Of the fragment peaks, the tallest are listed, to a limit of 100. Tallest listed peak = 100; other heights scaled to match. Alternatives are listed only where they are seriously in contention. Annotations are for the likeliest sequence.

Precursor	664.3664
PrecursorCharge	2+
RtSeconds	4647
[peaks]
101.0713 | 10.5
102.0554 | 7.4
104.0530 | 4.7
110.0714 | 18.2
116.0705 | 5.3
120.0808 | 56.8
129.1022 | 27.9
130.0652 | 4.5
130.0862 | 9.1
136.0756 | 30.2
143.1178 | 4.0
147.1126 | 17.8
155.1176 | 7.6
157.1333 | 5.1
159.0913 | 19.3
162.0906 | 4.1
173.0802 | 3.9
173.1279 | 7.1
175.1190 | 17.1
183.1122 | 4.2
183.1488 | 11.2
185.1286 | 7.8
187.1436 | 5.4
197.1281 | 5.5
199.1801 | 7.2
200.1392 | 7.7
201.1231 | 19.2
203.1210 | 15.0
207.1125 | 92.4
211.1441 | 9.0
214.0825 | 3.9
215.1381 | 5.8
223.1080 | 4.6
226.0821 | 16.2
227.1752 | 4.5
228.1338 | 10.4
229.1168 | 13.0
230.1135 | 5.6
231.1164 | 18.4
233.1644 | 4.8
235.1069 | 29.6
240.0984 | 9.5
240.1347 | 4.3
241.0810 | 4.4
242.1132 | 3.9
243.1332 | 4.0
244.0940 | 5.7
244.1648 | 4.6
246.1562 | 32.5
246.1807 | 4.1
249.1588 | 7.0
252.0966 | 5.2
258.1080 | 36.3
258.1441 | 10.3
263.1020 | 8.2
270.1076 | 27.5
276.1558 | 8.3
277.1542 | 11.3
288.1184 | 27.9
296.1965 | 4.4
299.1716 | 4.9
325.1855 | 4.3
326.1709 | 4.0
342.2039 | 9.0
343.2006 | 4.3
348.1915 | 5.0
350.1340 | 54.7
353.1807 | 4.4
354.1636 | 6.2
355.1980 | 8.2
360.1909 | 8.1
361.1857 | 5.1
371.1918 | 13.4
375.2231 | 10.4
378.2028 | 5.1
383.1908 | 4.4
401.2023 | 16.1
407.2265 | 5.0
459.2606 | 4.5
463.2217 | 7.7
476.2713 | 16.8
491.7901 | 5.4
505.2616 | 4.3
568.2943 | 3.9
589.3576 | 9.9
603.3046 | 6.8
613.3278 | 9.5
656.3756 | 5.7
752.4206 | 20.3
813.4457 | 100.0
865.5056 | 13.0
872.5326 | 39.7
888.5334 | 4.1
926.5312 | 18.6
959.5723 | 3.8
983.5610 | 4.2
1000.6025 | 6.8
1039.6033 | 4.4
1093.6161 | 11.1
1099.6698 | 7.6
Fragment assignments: y(1) at 147.1126, y(2) at 276.1558, y(3) at 375.2231, y(4) at 476.2713, y(5) at 589.3576, y(6) at 752.4206, y(7) at 865.5056, y(9) at 1093.6161, b(2) at 235.1069, b(3) at 350.1340, b(4) at 463.2217, y(1)-H2O at 129.1022, y(1)-NH3 at 130.0862, y(2)-H2O at 258.1441, a(2) at 207.1125, DLL internal at 342.2039, YLT-H2O internal at 360.1909, YLT internal at 378.2028, immonium E at 102.0554, immonium F at 120.0808, immonium Y at 136.0756
Assignment: SFDLLYLTVEK
Chance of being right: 90%
Modified residues: none
Calculated mass: 1326.7071 Da
Precursor error: +8.4 ppm
Intensity explained: 36%
Bonds covered: 9 of 10
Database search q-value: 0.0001
From protein: Condensin complex subunit 1 (Cap-D2, Q9VAJ1)
Taxon: Drosophila melanogaster
Order taken from the database: S1-F2

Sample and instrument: The origin of the sample is Drosophila melanogaster. Proteolysis: trypsin. Instrument and fragmentation method: Q Exactive, HCD.